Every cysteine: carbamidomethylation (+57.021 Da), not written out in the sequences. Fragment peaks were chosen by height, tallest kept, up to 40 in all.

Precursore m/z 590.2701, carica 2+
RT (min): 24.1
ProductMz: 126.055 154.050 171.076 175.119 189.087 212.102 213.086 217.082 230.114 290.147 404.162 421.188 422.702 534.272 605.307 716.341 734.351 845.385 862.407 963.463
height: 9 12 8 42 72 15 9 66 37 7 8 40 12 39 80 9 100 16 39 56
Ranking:
#1 SETQEAIMDR [99%]
Chemical formula: C46H78N14O20S
Theoretical neutral mass: 1178.5238 Da
Error: +1.6 ppm
Matched intensity: 94%
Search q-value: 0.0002
Observed mass: 1178.526 Da
Order not shown by the fragments: S1-E2
Fragment annotation: y1 (175.119), a2 (189.087), internal-TQ-H2O (212.102), b2 (217.082), internal-TQ (230.114), y2 (290.147), y3-NH3 (404.162), y3 (421.188), y7-H2O²⁺ (422.702), y4 (534.272), y5 (605.307), y6-H2O (716.341), y6 (734.351), y7-NH3 (845.385), y7 (862.407), y8 (963.463)

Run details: The sample derives from Canis lupus familiaris. Conditions of this sample: strain: MDCK; material: small extracellular vesicles (100,000 g pellet) from conditioned medium; medium: culture medium without fetal bovine serum. Proteolysis was carried out with trypsin. Analysis was carried out on Q Exactive.